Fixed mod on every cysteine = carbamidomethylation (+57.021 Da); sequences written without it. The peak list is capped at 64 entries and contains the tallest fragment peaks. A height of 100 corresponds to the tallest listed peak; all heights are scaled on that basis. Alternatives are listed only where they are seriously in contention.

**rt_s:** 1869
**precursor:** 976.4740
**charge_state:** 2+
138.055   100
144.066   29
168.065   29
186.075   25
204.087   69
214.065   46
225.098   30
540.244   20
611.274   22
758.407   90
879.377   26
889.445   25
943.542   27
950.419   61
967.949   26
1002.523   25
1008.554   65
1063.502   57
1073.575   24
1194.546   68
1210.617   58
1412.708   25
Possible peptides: {"HSSVEAMHAIMPAKDAEK": "very likely"}
Modified residues: none
Calculated mass: 1950.9292 Da
Explained intensity: 59%
Backbone bonds with an ion: 8 of 17
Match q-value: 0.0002
Protein: Vitellogenin domain-containing protein (DPMN_192633, A0A9D4BFA6)
Position in protein: 372-389
Stretches of unproven order: H1-S2, S3-E5, P12-K18
Assignments: 758.407 y7 | 889.445 y8 | 1002.523 y9 | 1073.575 y10 | 1210.617 y11 | 1412.708 y13 | 225.098 b2 | 540.244 b5 | 611.274 b6 | 879.377 b8 | 950.419 b9 | 1063.502 b10 | 1194.546 b11 | 967.949 p-NH3^2

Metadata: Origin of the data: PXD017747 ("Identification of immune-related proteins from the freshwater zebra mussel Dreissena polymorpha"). Species of origin: Dreissena polymorpha. Protease: trypsin. Analysis was carried out on Q Exactive HF.